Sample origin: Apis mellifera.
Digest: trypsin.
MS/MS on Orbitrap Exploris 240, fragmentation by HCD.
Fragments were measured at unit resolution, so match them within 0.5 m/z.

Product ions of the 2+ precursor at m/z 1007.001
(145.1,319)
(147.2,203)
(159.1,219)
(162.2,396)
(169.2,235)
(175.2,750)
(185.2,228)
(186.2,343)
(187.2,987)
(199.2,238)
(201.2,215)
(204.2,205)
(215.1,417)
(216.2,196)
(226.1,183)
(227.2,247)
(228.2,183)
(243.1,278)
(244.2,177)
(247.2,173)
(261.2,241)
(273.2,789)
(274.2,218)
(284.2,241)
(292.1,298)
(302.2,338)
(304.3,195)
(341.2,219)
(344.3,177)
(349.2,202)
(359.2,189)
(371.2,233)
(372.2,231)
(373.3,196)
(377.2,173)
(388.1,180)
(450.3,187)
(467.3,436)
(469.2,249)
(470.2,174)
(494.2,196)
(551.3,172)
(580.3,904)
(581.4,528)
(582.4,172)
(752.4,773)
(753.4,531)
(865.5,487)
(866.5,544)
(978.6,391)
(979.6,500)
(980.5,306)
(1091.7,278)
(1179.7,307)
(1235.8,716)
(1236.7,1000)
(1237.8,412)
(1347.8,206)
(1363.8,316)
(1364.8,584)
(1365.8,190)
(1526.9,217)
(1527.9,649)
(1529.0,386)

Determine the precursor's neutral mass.
Neutral mass: 2011.987 Da; formula: (m/z − 1.00728) × 2.

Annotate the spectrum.
y1: 175.2
y2: 304.3
y3: 467.3
y4: 580.3
y6: 752.4
y7: 865.5
y8: 978.6
y9: 1091.7
y11: 1235.8
y12: 1363.8
y13: 1526.9
b2: 215.1
b3: 302.2
b4: 359.2
y3-NH3: 450.3
b3-H2O: 284.2
b4-H2O: 341.2
b5-H2O: 469.2
a2: 187.2

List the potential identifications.
DVSGQYQGSLLLGDIYER
Confidence: 0.99

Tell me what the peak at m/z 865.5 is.
m/z: 865.5 | Ion: y7 | Description: the last 7 residues (LGDIYER), charge 1+